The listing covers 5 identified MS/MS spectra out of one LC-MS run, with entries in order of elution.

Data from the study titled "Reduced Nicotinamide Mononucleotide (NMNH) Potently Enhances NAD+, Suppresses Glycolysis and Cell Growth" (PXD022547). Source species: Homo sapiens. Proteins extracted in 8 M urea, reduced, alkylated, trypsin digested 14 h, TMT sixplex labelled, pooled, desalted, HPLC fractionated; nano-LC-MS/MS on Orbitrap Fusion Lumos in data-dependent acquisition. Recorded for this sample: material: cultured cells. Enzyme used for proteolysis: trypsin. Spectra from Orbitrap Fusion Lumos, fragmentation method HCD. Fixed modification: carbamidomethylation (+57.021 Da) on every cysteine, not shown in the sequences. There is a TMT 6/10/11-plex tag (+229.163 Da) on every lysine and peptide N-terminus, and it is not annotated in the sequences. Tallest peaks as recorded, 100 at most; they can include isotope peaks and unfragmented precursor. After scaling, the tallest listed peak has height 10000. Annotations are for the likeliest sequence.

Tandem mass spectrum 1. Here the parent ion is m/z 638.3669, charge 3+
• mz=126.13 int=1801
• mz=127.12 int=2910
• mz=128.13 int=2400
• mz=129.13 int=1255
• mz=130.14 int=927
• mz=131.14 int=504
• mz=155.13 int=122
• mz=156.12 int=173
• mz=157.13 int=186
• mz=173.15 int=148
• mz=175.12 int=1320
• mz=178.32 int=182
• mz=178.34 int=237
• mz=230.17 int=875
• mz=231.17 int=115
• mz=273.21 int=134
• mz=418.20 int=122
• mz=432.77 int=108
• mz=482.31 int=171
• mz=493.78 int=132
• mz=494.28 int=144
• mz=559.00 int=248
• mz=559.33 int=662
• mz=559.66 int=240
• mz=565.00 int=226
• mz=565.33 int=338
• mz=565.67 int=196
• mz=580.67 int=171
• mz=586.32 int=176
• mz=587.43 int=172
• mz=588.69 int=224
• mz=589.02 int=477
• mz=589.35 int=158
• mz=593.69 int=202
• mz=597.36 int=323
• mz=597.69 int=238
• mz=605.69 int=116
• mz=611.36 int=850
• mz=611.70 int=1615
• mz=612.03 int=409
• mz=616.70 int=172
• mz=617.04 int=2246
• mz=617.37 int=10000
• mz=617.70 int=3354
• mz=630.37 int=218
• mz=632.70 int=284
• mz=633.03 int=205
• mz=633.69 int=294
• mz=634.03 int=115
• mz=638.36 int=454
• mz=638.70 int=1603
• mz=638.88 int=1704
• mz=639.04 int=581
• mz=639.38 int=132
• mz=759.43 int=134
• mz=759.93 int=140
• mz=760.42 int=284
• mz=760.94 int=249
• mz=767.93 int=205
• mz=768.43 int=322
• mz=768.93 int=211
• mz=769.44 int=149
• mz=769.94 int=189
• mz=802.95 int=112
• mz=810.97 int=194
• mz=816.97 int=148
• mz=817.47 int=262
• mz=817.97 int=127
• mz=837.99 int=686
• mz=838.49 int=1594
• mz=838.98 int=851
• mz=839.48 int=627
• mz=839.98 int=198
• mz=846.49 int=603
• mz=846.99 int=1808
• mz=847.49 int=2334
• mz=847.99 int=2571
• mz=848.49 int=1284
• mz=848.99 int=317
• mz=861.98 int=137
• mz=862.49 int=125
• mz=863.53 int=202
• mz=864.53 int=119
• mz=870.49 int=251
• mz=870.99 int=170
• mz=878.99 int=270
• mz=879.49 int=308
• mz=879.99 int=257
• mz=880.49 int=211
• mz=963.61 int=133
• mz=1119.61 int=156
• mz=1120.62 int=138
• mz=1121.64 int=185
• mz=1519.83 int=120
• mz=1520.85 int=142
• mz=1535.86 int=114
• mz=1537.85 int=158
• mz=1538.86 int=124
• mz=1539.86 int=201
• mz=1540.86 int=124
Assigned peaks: 175.12: y1 +R, 418.20: y3 +QD, 587.43: b1 +K, 863.53: b3 +FE, 617.04: precursor-64(3+), 632.70: precursor-17(3+), 638.36: precursor(3+), 230.17: cleaved tag, 126.13: reporter ion, 127.12: reporter ion, 128.13: reporter ion, 129.13: reporter ion, 130.14: reporter ion, 131.14: reporter ion, 231.17: cleaved tag iso1, 633.03: precursor-17(3+) iso1, 864.53: b3 iso1
Putative IDs: {"KFEQM(+15.99)KQDR": 0.90}
Chemical formula: C75[13C]12H144N19[15N]3O23S; Error: -1.1 ppm; Organism: Homo sapiens

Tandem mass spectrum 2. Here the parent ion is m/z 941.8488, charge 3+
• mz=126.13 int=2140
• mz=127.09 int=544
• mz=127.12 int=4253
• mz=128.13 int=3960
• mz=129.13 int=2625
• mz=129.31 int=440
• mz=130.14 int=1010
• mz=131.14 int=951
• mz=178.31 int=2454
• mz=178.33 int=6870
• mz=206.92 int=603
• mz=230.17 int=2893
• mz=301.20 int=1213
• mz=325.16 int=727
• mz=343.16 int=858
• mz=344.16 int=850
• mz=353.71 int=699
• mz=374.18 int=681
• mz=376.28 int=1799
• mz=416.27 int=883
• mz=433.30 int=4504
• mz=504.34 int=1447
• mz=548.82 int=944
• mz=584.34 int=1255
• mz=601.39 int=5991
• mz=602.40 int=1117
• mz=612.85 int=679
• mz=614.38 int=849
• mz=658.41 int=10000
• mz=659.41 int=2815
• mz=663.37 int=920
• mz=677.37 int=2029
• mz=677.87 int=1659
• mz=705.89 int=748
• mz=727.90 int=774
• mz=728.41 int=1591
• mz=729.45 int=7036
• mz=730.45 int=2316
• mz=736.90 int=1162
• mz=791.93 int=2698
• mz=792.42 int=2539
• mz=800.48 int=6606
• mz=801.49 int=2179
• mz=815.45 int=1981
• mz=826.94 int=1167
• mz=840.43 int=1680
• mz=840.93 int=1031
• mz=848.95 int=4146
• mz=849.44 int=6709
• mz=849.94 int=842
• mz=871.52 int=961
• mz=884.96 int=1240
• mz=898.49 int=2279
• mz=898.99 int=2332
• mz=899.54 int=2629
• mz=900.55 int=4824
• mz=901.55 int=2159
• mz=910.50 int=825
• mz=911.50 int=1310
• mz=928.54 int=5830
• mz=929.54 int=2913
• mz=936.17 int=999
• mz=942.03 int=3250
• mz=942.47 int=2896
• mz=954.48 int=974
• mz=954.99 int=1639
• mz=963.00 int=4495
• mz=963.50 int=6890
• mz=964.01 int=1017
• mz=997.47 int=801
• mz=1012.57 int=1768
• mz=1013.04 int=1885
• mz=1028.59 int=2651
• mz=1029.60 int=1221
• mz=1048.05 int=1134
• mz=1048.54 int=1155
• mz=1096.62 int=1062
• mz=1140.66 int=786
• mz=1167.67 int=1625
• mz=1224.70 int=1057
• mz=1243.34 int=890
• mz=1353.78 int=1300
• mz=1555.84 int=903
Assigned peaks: 376.28: y1 +K, 433.30: y2 +G, 504.34: y3 +A, 601.39: y4 +P, 301.20: y4(2+), 658.41: y5 +G, 729.45: y6 +A, 800.48: y7 +A, 899.54: y8 +V, 1028.59: y9 +E, 614.38: b3 +RVE, 815.45: b5 +NS, 928.54: b6 +I, 1096.62: b8 +PA, 548.82: b8(2+), 1167.67: b9 +A, 584.34: b9(2+), 1224.70: b10 +G, 612.85: b10(2+), 677.37: b11(2+) +E, 727.90: b12(2+) +T, 791.93: b13(2+) +Q, 848.95: b14(2+) +N, 898.49: b15(2+) +V, 963.00: b16(2+) +E, 1048.05: b18(2+) +VA, 416.27: y2-17, 911.50: b6-17, 840.43: b14-17(2+), 954.48: b16-17(2+), 900.55: a6, 936.17: precursor-17(3+), 343.16: internal VEN, 344.16: internal TQN, 230.17: cleaved tag, 126.13: reporter ion, 127.12: reporter ion, 128.13: reporter ion, 129.13: reporter ion, 130.14: reporter ion, 131.14: reporter ion, 602.40: y4 iso1, 659.41: y5 iso1, 677.87: b11(2+) iso1, 730.45: y6 iso1, 792.42: b13(2+) iso1, 801.49: y7 iso1, 840.93: b14-17(2+) iso1, 849.44: b14(2+) iso1, 849.94: b14(2+) iso2, 898.99: b15(2+) iso1, 901.55: a6 iso1, 929.54: b6 iso1, 954.99: b16-17(2+) iso1, 963.50: b16(2+) iso1, 1029.60: y9 iso1, 1048.54: b18(2+) iso1
Putative IDs: {"RVENSIPAAGETQNVEVAAGPAGK": 0.99}
Chemical formula: C115[13C]8H205N33[15N]2O40; Error: -1.6 ppm; Organism: Homo sapiens

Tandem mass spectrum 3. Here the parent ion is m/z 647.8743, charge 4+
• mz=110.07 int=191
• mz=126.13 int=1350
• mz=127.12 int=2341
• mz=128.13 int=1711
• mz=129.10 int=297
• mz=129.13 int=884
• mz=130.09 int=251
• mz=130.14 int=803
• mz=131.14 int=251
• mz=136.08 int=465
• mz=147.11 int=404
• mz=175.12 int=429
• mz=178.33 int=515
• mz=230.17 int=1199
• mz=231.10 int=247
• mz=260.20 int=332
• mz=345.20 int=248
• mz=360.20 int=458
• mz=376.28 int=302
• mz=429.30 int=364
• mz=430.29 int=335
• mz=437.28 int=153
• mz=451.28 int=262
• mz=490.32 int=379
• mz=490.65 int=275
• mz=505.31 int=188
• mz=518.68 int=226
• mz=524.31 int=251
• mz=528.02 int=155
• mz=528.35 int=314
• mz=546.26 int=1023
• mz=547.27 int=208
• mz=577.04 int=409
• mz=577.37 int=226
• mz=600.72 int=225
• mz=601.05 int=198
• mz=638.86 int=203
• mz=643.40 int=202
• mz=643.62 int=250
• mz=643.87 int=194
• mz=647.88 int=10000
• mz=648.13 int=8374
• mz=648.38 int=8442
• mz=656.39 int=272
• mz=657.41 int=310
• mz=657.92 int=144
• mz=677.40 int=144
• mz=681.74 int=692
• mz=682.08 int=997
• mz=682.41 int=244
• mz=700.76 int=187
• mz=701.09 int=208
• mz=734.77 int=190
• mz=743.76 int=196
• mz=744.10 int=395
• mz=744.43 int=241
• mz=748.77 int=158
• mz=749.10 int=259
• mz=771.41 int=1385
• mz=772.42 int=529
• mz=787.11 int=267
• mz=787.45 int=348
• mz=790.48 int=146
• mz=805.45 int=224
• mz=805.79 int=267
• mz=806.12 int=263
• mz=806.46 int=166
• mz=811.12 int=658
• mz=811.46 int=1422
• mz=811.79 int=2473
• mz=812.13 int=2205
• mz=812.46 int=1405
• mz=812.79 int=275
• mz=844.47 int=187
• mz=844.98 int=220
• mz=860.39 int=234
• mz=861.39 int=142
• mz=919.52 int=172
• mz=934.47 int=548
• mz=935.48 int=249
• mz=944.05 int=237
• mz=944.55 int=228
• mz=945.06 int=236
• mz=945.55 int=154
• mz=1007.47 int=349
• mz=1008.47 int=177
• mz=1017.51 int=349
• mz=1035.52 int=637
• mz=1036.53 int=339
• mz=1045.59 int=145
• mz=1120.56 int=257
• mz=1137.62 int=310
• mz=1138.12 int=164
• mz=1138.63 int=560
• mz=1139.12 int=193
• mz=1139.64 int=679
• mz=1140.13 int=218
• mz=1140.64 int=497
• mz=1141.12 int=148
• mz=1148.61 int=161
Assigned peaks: 175.12: y1 +R, 360.20: y3 +GQ, 546.26: y5 +GE, 860.39: y8 +AQD, 844.47: y13(2+), 748.77: y17(3+), 345.20: b1 +D, 451.28: b5(2+), 490.32: b8(3+) +PLK, 528.02: b9(3+) +I, 577.04: b10(3+) +F, 600.72: b11(3+) +A, 643.40: b12(3+) +Q, 681.74: b13(3+) +D, 700.76: b14(3+) +G, 743.76: b15(3+) +E, 805.45: b17(3+) +GQ, 643.62: precursor-17(4+), 230.17: cleaved tag, 126.13: reporter ion, 127.12: reporter ion, 128.13: reporter ion, 129.13: reporter ion, 130.14: reporter ion, 131.14: reporter ion, 490.65: b8(3+) iso1, 547.27: y5 iso1, 577.37: b10(3+) iso1, 601.05: b11(3+) iso1, 643.87: precursor-17(4+) iso1, 682.08: b13(3+) iso1, 682.41: b13(3+) iso2, 701.09: b14(3+) iso1, 744.10: b15(3+) iso1, 744.43: b15(3+) iso2, 749.10: y17(3+) iso1, 805.79: b17(3+) iso1, 806.12: b17(3+) iso2, 806.46: b17(3+) iso3, 844.98: y13(2+) iso1, 861.39: y8 iso1
Putative IDs: {"DAGKAPLKIFAQDGEGQR": 0.99}
Chemical formula: C106[13C]12H193N28[15N]3O33; Error: -0.4 ppm; Organism: Homo sapiens

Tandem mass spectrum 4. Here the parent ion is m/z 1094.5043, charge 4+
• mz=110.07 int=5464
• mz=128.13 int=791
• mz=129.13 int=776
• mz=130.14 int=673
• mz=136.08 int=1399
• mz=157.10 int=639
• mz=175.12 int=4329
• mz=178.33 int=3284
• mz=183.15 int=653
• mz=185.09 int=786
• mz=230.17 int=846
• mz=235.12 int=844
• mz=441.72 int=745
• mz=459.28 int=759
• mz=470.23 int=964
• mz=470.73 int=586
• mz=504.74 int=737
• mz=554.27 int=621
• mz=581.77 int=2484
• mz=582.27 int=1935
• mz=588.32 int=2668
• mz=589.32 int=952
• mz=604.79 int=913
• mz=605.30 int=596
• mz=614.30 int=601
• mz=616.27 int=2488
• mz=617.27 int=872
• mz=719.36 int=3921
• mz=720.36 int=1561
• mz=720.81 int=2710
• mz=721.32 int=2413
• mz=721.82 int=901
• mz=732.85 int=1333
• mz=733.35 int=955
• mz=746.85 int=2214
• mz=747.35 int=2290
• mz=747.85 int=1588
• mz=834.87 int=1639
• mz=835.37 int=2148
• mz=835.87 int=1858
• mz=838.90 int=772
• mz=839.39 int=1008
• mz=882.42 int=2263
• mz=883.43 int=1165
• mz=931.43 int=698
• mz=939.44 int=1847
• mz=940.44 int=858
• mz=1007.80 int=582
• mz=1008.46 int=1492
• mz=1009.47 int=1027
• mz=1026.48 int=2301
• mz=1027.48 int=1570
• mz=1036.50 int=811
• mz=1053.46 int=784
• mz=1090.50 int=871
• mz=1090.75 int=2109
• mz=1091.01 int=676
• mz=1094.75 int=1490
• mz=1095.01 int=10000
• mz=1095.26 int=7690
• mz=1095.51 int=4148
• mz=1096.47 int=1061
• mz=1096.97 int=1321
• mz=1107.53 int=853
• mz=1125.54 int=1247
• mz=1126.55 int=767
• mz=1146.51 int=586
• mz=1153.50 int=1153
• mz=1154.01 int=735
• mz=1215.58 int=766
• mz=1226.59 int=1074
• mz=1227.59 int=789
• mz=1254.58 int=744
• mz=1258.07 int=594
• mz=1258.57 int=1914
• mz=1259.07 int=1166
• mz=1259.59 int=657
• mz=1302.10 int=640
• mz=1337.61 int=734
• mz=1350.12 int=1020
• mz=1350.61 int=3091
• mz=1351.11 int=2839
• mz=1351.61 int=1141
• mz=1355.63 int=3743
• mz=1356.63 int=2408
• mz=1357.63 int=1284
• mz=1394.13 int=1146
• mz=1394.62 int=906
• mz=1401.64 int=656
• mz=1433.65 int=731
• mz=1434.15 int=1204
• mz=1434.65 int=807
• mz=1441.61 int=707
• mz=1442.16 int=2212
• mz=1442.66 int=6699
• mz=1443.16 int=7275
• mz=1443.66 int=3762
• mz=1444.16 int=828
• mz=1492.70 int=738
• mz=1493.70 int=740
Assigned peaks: 175.12: y1 +R, 616.27: y4 +YYD, 581.77: y8(2+), 720.81: y10(2+) +YD, 834.87: y12(2+) +LD, 1096.47: y17(2+), 1258.07: y20(2+) +PLL, 1350.12: y22(2+) +PS, 1442.16: y24(2+) +PS, 459.28: b3 +SAA, 588.32: b4 +E, 719.36: b5 +M, 882.42: b6 +Y, 939.44: b7 +G, 1026.48: b8 +S, 1125.54: b9 +V, 1226.59: b10 +T, 1355.63: b11 +E, 1492.70: b12 +H, 746.85: b12(2+), 838.90: b14(2+) +PS, 1215.58: b31(3+), 1433.65: y24-17(2+), 1008.46: b8-18, 1107.53: b9-18, 1337.61: b11-18, 157.10: internal PS-28, 185.09: internal PS, 235.12: internal HP, 110.07: imm(H), 136.08: imm(Y), 230.17: cleaved tag, 128.13: reporter ion, 129.13: reporter ion, 130.14: reporter ion, 582.27: y8(2+) iso1, 589.32: b4 iso1, 617.27: y4 iso1, 720.36: b5 iso1, 721.32: y10(2+) iso1, 721.82: y10(2+) iso2, 747.35: b12(2+) iso1, 747.85: b12(2+) iso2, 835.37: y12(2+) iso1, 835.87: y12(2+) iso2, 839.39: b14(2+) iso1, 883.43: b6 iso1, 940.44: b7 iso1, 1009.47: b8-18 iso1, 1027.48: b8 iso1, 1096.97: y17(2+) iso1, 1126.55: b9 iso1, 1227.59: b10 iso1, 1350.61: y22(2+) iso1, 1351.11: y22(2+) iso2, 1351.61: y22(2+) iso3, 1356.63: b11 iso1, 1357.63: b11 iso2, 1434.15: y24-17(2+) iso1, 1434.65: y24-17(2+) iso2, 1442.66: y24(2+) iso1, 1443.16: y24(2+) iso2, 1443.66: y24(2+) iso3, 1493.70: b12 iso1
Putative IDs: {"SAAEMYGSVTEHPSPSPLLSSSFDLDYDFQRDYYDR": 0.99}
Chemical formula: C191[13C]4H281N46[15N]O66S; Error: -0.5 ppm; Organism: Homo sapiens

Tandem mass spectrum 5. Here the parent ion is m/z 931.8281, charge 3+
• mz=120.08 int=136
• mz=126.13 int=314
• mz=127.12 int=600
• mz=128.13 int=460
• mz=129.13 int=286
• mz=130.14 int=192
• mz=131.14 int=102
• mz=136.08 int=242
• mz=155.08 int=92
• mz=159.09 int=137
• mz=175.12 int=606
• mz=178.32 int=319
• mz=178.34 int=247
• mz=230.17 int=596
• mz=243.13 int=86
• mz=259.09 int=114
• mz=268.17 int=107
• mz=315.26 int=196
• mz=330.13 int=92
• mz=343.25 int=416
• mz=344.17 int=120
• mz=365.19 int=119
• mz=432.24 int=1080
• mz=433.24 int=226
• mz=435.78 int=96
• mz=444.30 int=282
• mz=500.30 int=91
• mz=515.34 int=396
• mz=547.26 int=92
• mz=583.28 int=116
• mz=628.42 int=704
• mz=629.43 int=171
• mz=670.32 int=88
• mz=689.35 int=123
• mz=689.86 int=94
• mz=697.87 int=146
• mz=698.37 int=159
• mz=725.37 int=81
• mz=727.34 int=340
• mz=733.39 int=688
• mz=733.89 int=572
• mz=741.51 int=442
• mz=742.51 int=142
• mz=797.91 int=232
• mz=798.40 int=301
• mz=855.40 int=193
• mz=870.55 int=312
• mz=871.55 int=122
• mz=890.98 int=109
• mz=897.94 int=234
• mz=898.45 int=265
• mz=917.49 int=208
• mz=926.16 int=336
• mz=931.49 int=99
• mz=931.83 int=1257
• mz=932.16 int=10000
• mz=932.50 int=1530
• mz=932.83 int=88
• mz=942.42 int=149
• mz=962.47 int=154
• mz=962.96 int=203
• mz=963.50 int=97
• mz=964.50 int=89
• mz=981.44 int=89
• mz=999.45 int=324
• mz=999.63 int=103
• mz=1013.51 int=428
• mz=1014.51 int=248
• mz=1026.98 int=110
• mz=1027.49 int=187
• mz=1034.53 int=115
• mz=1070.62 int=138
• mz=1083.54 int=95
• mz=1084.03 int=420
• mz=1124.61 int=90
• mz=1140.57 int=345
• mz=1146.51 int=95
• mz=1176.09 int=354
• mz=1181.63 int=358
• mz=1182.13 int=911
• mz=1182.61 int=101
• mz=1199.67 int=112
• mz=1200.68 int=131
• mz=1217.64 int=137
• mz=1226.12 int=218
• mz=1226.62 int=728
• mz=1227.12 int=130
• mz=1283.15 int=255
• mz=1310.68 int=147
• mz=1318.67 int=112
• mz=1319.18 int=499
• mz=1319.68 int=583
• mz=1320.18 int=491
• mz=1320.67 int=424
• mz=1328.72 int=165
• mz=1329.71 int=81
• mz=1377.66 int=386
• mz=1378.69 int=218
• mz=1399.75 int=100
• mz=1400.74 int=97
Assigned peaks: 175.12: y1 +R, 432.24: y3 +AW, 547.26: y4 +D, 1013.51: y8, 697.87: y12(2+), 733.39: y13(2+) +A, 797.91: y14(2+) +E, 897.94: y16(2+) +AE, 962.47: y17(2+) +E, 1026.98: y18(2+) +E, 1083.54: y19(2+) +I, 1226.12: y22(2+) +TAI, 343.25: b1 +L, 444.30: b2 +T, 515.34: b3 +A, 628.42: b4 +I, 741.51: b5 +I, 870.55: b6 +E, 1070.62: b8 +EA, 1199.67: b9 +E, 1328.72: b10 +E, 1399.75: b11 +A, 890.98: b15(2+), 1181.63: b20(2+), 344.17: y2-17, 689.35: y12-17(2+), 315.26: a1, 926.16: precursor-17(3+), 931.83: precursor(3+), 155.08: internal PG, 243.13: internal IE, 259.09: internal EE, 330.13: internal EEA, 159.09: imm(W), 230.17: cleaved tag, 126.13: reporter ion, 127.12: reporter ion, 128.13: reporter ion, 129.13: reporter ion, 130.14: reporter ion, 131.14: reporter ion, 433.24: y3 iso1, 629.43: b4 iso1, 698.37: y12(2+) iso1, 733.89: y13(2+) iso1, 742.51: b5 iso1, 871.55: b6 iso1, 898.45: y16(2+) iso1, 962.96: y17(2+) iso1, 1014.51: y8 iso1, 1027.49: y18(2+) iso1, 1182.13: b20(2+) iso1, 1200.68: b9 iso1, 1329.71: b10 iso1, 1400.74: b11 iso1
Putative IDs: {"LTAIIEEAEEAPGARPQLQDAWR": 0.99}
Chemical formula: C120[13C]4H198N33[15N]O39; Error: -1.3 ppm; Organism: Homo sapiens